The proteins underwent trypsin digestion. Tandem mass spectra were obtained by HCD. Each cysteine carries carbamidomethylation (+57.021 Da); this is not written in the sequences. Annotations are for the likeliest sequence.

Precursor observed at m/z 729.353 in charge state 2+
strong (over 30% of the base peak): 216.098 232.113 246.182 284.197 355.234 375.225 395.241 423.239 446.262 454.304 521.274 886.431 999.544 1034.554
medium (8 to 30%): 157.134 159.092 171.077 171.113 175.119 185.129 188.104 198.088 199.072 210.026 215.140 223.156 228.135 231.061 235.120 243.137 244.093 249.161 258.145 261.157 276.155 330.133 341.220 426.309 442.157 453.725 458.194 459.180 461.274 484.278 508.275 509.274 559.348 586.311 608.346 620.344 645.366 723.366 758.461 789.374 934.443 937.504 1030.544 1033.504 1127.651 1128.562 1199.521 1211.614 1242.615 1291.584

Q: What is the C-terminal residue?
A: Lysine, i.e. K.

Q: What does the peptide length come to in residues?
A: Peptide length = 12 residues.

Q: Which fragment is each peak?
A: 461.274 = y4, 608.346 = y5 +F, 723.366 = y6 +D, 886.431 = y7 +Y, 1128.562 = y9 +EI, 1242.615 = y10 +N, 216.098 = b2 +NT, 459.180 = b4 +NE, 198.088 = b2-H2O, 199.072 = b2-NH3, 442.157 = b4-NH3, 188.104 = a2

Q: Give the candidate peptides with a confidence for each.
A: NTNEIYDFNSLK 99%
Apparently also in the isolation window: SSNNPHSPIVEEFQVPYNK, 3+, precursor 729.36. Ions: 261.157 = y2, 521.274 = y4, 620.344 = y5, 934.443 = b9, 1033.504 = b10